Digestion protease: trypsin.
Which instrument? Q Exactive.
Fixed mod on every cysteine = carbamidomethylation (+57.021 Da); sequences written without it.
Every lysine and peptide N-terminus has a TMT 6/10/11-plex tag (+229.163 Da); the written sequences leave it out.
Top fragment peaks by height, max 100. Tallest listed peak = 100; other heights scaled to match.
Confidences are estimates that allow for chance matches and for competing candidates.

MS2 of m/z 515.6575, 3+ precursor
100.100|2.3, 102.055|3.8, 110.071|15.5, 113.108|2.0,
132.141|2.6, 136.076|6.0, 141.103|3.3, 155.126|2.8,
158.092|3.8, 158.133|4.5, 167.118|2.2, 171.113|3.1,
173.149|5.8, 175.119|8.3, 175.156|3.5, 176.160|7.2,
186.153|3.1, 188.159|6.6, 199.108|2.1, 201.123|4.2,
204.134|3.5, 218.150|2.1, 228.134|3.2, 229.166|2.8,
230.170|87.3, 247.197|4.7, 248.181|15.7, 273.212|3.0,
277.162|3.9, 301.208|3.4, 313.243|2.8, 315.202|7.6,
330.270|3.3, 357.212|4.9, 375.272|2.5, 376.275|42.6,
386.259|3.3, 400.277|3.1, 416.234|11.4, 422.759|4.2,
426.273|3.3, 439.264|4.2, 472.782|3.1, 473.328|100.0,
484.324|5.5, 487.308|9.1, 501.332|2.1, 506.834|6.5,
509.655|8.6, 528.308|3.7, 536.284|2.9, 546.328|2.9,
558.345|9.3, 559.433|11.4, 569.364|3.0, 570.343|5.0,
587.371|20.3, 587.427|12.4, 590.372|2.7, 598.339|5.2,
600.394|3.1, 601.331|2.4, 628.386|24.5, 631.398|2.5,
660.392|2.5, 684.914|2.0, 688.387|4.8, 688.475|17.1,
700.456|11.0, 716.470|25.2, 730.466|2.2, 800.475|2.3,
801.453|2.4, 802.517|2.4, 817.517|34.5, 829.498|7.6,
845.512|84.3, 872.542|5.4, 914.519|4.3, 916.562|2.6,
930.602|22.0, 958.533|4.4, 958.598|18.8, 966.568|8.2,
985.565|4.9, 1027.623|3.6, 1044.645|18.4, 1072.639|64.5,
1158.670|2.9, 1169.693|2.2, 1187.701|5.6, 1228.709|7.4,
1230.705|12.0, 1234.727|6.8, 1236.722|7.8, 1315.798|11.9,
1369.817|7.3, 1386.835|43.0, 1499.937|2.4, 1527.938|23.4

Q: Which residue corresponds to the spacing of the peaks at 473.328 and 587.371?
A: The separation is 114.043, consistent with asparagine (N) at residue mass 114.043.

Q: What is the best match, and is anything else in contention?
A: KEEINPK
Probability correct: 99%
Runners-up: none

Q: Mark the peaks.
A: 102.06 -> immonium E, 228.13 -> internal IN, 230.17 -> whole tag, 376.28 -> y1, 473.33 -> y2, 509.66 -> precursor-H2O^3, 528.31 -> b5-NH3^2, 559.43 -> a1, 569.36 -> y3-H2O, 570.34 -> y3-NH3, 587.37 -> y3, 587.43 -> b1, 688.48 -> a2, 700.46 -> y4, 716.47 -> b2, 817.52 -> a3, 829.50 -> y5, 845.51 -> b3, 930.60 -> a4, 958.53 -> y6, 958.60 -> b4, 1044.65 -> a5, 1072.64 -> b5, 1169.69 -> b6